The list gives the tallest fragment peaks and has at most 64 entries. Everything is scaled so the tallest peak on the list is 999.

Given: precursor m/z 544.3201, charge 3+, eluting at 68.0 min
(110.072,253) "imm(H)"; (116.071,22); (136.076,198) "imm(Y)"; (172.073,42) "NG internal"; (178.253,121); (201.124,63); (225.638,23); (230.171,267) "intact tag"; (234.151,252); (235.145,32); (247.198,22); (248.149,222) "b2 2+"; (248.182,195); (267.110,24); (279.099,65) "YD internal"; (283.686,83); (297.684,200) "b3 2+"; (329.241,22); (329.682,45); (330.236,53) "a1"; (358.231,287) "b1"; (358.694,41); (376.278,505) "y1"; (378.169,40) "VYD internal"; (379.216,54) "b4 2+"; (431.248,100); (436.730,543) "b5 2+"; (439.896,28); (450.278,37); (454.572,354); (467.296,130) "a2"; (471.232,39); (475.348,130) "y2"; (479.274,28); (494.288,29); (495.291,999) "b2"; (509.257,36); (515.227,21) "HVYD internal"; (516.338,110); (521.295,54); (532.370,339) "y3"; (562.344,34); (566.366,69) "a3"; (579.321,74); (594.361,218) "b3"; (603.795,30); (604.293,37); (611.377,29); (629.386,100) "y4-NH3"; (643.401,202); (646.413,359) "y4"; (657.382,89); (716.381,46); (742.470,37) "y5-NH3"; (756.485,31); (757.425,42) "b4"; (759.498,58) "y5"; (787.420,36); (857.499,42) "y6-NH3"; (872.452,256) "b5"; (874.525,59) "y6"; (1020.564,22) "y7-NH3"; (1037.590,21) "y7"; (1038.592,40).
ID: [TMT6plex]-QHVYDINGVK[TMT6plex]
Reliability: confident
Mods: a TMT 6/10/11-plex tag on the N-terminus and a TMT 6/10/11-plex tag on K10 | Elemental formula: C68[13C]8H121N17[15N]2O20 | Theoretical neutral mass: 1629.9244 Da | Share of listed intensity explained: 70% | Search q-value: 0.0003 | Protein match: [methyl-Co(III) glycine betaine-specific corrinoid protein]--tetrahydrofolate methyltransferase (mtgA, Q24SP6) | Location: 8-17 | Organism: Desulfitobacterium hafniense | Peptide ends: one end was not made by the enzyme | Stretches of unproven order: none

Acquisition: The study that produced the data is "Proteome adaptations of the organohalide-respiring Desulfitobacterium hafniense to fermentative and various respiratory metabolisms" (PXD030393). The sample originates from Desulfitobacterium hafniense DCB-2. Sample details: strain: DCB-2; material: cells; extract: OFF-Gel peptide fraction; fraction: 09. The peptides result from digestion with trypsin. Spectra were acquired by HCD fragmentation; the instrument was Orbitrap Fusion Lumos.